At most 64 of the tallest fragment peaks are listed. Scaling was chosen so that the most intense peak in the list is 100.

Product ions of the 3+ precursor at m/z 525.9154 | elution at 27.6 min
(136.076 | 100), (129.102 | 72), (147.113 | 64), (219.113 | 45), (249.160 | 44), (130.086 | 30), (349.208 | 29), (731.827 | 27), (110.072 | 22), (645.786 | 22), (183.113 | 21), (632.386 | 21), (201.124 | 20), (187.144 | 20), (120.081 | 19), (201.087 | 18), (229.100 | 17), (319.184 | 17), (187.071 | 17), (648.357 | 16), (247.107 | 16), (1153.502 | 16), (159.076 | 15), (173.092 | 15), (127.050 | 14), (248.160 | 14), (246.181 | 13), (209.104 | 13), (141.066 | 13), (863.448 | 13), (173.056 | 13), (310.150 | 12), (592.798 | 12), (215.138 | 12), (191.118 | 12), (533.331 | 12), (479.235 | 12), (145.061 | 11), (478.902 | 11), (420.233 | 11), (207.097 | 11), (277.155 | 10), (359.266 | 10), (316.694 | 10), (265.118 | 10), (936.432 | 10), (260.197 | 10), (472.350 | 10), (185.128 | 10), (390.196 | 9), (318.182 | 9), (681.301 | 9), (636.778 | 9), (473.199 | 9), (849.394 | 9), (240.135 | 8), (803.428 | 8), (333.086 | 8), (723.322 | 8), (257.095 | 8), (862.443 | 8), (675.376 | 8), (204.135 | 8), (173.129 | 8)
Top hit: ITAHSC[Carbamidomethyl]EEDAITTK [confident]
Formula: C64H106N18O26S; Mass error: -0.2 ppm; Explained intensity: 34%; Source protein: glutamine--tRNA ligase (GL50803_009348, A8BT15); Residues: 149-162; Protein's organism: Giardia intestinalis; Precursor neutral mass: 1574.724 Da; Residues whose order the peaks leave open: S5-E8, A10-I11
Annotation:
  147.113 y1
  248.160 y2
  349.208 y3
  533.331 y5
  648.357 y6
  1153.502 y10
  645.786 y11++
  681.301 y12++
  731.827 y13++
  215.138 b2
  129.102 y1-H2O
  130.086 y1-NH3
  636.778 y11-H2O++
  187.144 a2
  310.150 int(TAH)
  110.072 immonium H

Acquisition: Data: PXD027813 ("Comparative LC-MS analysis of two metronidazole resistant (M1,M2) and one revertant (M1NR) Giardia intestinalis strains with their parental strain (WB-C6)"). Species of origin: Giardia lamblia ATCC 50803. Recorded for this sample: material: trophozoite cells; medium: TYI-S-33; strain: WB-C6; genotype: parental, metronidazole sensitive. The digesting enzyme was trypsin. Instrument = Q Exactive Plus; fragmentation = HCD.